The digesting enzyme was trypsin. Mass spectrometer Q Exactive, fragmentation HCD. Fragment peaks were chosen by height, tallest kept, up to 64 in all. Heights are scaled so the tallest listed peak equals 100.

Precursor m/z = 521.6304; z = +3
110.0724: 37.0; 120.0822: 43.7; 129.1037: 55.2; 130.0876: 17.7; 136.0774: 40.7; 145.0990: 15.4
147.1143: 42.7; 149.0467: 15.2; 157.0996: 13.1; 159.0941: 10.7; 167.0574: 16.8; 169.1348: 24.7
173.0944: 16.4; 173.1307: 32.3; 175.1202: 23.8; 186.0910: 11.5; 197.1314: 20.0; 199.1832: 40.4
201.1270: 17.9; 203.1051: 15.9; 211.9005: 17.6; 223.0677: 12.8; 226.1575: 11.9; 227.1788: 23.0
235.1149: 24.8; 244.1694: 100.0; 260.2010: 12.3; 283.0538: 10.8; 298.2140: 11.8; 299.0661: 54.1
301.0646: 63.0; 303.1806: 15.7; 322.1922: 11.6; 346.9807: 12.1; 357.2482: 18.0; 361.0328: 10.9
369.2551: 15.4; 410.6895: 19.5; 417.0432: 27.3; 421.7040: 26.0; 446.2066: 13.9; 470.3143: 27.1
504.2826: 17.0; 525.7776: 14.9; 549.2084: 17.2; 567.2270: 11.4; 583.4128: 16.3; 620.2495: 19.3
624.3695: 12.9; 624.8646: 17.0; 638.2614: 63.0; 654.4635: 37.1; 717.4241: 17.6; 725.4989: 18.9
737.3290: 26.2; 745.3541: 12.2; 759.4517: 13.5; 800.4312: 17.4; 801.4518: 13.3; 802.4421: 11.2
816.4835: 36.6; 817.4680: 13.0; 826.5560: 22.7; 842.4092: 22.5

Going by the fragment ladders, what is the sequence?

Given a precursor m/z of 521.6304 and a charge of 3+, the neutral mass equals 1561.869 Da.

Beginning at water plus a proton (19.018), read the y ions from the C-terminus:
y1 147.1143: +128.0965 = K
y2 244.1694: +97.0551 = P
y3 357.2482: +113.0788 = L/I
y5 583.4128: +226.1646 = possibly L/I + L/I
y6 654.4635: +71.0507 = A
y7 725.4989: +71.0354 = A
y8 826.5560: +101.0571 = T
From the last y ion up to MH+: 736.32 = a gap of unknown composition

b-ion ladder, read starting at the N-terminus, from a single proton (1.007):
b(n) 567.2270: +566.2197 = a gap of unknown composition
b(n) 638.2614: +71.0344 = A
b(n) 737.3290: +99.0676 = V

These steps get as far as <gap 566.2197>AVTAA<gap 226.1646>LPK, leaving the gaps open. Each L may be isoleucine.

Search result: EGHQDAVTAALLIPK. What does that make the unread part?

EGHQD weighs 566.208, for the gap of 566.2197.
LL weighs 226.168, for the gap of 226.1646.
The peptide's calculated mass is 1561.846 Da.

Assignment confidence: 99%
Ions assigned: 110.0724 [immonium H], 129.1037 [y1-H2O], 130.0876 [y1-NH3], 147.1143 [y1], 226.1575 [y2-H2O], 244.1694 [y2], 298.2140 [int(ALL)], 357.2482 [y3], 369.2551 [int(AALL)], 410.6895 [b8-H2O²⁺], 446.2066 [b9-H2O²⁺], 549.2084 [b5-H2O], 567.2270 [b5], 583.4128 [y5], 620.2495 [b6-H2O], 638.2614 [b6], 654.4635 [y6], 717.4241 [y14²⁺], 725.4989 [y7], 737.3290 [b7], 826.5560 [y8]